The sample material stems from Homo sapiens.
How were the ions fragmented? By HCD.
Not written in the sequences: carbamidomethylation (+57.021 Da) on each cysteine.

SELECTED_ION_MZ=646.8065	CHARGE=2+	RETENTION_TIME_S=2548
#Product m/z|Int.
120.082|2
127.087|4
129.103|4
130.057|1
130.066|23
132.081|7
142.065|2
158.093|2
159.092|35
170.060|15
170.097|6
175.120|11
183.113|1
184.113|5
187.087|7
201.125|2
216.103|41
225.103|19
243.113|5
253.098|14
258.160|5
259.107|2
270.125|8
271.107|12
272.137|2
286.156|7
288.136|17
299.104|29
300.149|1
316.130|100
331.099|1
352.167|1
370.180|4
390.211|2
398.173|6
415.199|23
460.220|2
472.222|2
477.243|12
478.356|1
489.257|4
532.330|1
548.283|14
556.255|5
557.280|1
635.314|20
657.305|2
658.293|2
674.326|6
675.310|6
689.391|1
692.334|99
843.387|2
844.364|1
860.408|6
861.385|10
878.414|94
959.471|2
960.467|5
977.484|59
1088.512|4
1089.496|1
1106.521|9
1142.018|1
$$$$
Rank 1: WEVWGSASTNR (0.99)
Modifications: none
Chemical formula: C57H81N17O18
Calculated monoisotopic mass: 1291.5945 Da
Observed mass: 1291.598 Da
Order taken from the database: T9-N10
Explained peaks: 175.12 = y1+ +R | 390.21 = y3+ +TN | 477.24 = y4+ +S | 548.28 = y5+ +A | 635.31 = y6+ +S | 692.33 = y7+ +G | 878.41 = y8+ +W | 977.48 = y9+ +V | 1106.52 = y10+ +E | 316.13 = b2+ +WE | 415.20 = b3+ +V | 158.09 = y1-NH3+ | 272.14 = y2-NH3+ | 460.22 = y4-NH3+ | 674.33 = y7-H2O+ | 675.31 = y7-NH3+ | 860.41 = y8-H2O+ | 861.39 = y8-NH3+ | 959.47 = y9-H2O+ | 1088.51 = y10-H2O+ | 1089.50 = y10-NH3+ | 288.14 = a2+ | 258.16 = int VW-CO | 286.16 = int VW | 472.22 = int EVWG | 159.09 = imm W